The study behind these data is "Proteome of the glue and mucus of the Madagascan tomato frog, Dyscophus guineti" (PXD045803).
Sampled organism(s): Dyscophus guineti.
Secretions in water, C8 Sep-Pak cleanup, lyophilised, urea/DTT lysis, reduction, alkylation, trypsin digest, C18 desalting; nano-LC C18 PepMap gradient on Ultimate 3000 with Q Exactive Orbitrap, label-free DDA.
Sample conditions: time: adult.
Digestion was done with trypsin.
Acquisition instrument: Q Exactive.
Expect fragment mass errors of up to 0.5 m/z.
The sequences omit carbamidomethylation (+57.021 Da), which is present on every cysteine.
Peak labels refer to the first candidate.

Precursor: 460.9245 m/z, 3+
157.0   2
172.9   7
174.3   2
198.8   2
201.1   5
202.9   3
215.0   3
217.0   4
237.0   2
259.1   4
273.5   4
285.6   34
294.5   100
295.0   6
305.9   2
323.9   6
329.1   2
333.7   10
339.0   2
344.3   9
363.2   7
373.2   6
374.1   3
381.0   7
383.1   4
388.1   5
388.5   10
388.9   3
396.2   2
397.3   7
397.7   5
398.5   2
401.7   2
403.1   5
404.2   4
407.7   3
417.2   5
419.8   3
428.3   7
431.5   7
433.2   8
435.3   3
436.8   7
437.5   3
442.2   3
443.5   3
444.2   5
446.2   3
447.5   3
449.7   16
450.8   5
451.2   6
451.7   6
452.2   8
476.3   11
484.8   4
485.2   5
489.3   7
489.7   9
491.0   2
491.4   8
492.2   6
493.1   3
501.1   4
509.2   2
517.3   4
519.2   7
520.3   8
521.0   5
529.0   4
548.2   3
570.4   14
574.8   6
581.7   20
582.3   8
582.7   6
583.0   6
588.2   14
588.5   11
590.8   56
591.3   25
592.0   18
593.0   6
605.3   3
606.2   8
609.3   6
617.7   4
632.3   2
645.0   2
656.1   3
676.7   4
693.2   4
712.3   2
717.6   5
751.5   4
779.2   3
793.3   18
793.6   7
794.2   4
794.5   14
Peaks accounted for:
y6+	588.2
y6++	294.5
y7++ +V	344.3
y12++	590.8
b2+ +SI	201.1
b8+	793.3
b10++ +PS	489.7
y6-H2O+	570.4
Shortlist: {"SIIVHGSVPSGATR": "confident"}
PTMs: none
Chemical formula: C59H101N19O19
Calculated mass: 1379.7521 Da
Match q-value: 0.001
Protein: Galectin (A0AAU7BBU7)
Residues: 30-43